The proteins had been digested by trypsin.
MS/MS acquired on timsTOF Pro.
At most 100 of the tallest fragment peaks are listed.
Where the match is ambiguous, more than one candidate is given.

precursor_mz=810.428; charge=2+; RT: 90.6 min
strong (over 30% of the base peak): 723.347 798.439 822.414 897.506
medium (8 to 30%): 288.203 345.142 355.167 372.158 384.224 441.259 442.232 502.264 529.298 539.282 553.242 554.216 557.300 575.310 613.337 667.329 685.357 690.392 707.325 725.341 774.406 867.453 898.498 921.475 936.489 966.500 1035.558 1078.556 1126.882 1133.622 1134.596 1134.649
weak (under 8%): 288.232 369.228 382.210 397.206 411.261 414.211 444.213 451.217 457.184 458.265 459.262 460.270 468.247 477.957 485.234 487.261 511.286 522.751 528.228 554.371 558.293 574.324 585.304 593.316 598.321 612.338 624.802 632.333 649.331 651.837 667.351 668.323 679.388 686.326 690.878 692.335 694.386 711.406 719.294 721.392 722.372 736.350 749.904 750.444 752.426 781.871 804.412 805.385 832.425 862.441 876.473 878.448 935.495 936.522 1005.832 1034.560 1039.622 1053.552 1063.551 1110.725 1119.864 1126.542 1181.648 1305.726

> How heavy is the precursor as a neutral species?
First m/z − 1.00728, then × 2: 1618.841 Da.

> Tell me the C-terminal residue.
Arginine, written R.

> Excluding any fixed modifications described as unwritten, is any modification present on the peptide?
Yes. Reportable: trioxidation on C13.

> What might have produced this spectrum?
SVLDAAQIVGLNC(triox)LR (fairly high)

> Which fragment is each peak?
y2 (288.203), int AAQI (384.224), b4-H2O (397.206), y8++ (468.247), a6 (529.298), b6-H2O (539.282), y4 (553.242), b6 (557.300), y12-H2O++ (651.837), b7-H2O (667.351), b7-NH3 (668.323), b7 (685.357), y6 (723.347), b8 (798.439), y7-NH3 (805.385), y7 (822.414), b9 (897.506), y8 (935.495), b10-H2O (936.522), y9 (1063.551), y10 (1134.596), b12 (1181.648)

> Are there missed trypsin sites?
No missed cleavages.